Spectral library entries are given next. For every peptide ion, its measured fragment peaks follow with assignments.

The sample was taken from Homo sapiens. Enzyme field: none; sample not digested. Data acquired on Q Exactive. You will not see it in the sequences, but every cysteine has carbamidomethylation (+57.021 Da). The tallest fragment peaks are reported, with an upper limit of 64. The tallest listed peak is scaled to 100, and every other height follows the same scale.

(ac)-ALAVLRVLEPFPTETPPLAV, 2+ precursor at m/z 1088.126
* 171.112 <1> (y2-H2O)
* 183.149 <2> (internal-PL-CO)
* 187.107 <4>
* 195.112 <2> (internal-PP)
* 199.107 <2> (internal-PT)
* 211.144 <3> (internal-PL)
* 227.139 <1> (b2)
* 280.201 <3>
* 282.179 <2> (internal-PLA)
* 298.175 <4> (b3)
* 308.196 <11> (internal-PPL)
* 310.139 <1> (internal-PTE-H2O)
* 328.149 <2> (internal-PTE)
* 351.238 <2>
* 379.233 <15> (b4-H2O)
* 397.243 <8> (b4)
* 399.259 <6> (y4)
* 409.243 <2> (internal-TPPL)
* 411.186 <4>
* 429.197 <3> (internal-PTET)
* 478.304 <2>
* 480.281 <3>
* 496.312 <100> (y5)
* 554.255 <2>
* 572.267 <1> (internal-PFPTE)
* 597.359 <8> (y6)
* 655.308 <3>
* 666.427 <6> (b6)
* 673.317 <4> (internal-PFPTET)
* 736.384 <2>
* 737.500 <2> (a7)
* 748.468 <1> (b7-NH3)
* 765.497 <5> (b7)
* 770.370 <1>
* 784.346 <2>
* 802.357 <2>
* 807.424 <3>
* 850.586 <6> (a8)
* 878.579 <32> (b8)
* 906.491 <2> (y9-H2O)
* 924.502 <9> (y9)
* 979.628 <8> (a9)
* 980.488 <1>
* 1007.623 <75> (b9)
* 1051.543 <4>
* 1071.576 <1> (y10)
* 1104.676 <2> (b10)
* 1150.615 <2> (y11-H2O)
* 1168.620 <19> (y11)
* 1223.749 <7> (a11)
* 1251.746 <27> (b11)
* 1297.674 <4> (y12)
* 1449.846 <4> (b13)
* 1534.855 <1>
* 1550.894 <4> (a14)
* 1578.891 <12> (b14)
* 1635.918 <12>
* 1637.908 <2>
* 1651.940 <15> (a15)
* 1653.925 <2>
* 1661.917 <9> (b15-H2O)
* 1663.910 <1>
* 1665.906 <1> (y15)
* 1679.927 <58> (b15)
Confidence: 0.99

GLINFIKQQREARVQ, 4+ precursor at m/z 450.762
* 102.055 <2> (imm. E)
* 110.072 <2>
* 116.071 <11>
* 120.081 <15> (imm. F)
* 129.102 <20>
* 132.102 <3>
* 133.060 <3>
* 136.075 <8>
* 143.118 <44> (a2)
* 171.112 <7> (b2)
* 173.128 <2>
* 183.112 <4>
* 199.180 <2>
* 200.139 <2>
* 201.123 <9>
* 207.112 <22>
* 211.107 <3>
* 228.134 <9> (y2-H2O)
* 229.155 <4>
* 233.164 <2>
* 234.123 <4> (internal-NF-CO)
* 235.107 <4>
* 261.156 <2>
* 262.117 <2> (internal-NF)
* 360.223 <2>
* 375.202 <4> (internal-INF)
* 473.285 <2> (y4)
* 549.312 <2>
* 588.337 <3>
* 665.363 <2>
* 685.374 <7>
* 754.417 <7>
* 756.461 <5>
* 783.458 <2>
* 784.455 <11>
* 853.485 <4>
* 886.472 <2>
* 892.404 <3>
* 1014.542 <10> (y8)
* 1016.603 <4>
* 1019.530 <2>
* 1113.635 <7>
* 1120.556 <7>
* 1125.615 <5> (y9-NH3)
* 1142.635 <33> (y9)
* 1147.575 <3>
* 1180.617 <2>
* 1218.612 <2>
* 1238.696 <5> (y10-NH3)
* 1255.719 <42> (y10)
* 1348.760 <3>
* 1367.765 <2>
* 1385.753 <6> (y11-NH3)
* 1402.788 <76> (y11)
* 1412.774 <9>
* 1445.801 <1>
* 1482.794 <3>
* 1499.802 <30> (y12-NH3)
* 1516.829 <100> (y12)
* 1527.792 <17>
* 1612.888 <13> (y13-NH3)
* 1629.916 <76> (y13)
* 1928.092 <2>
* 2086.183 <4>
Confidence: 0.99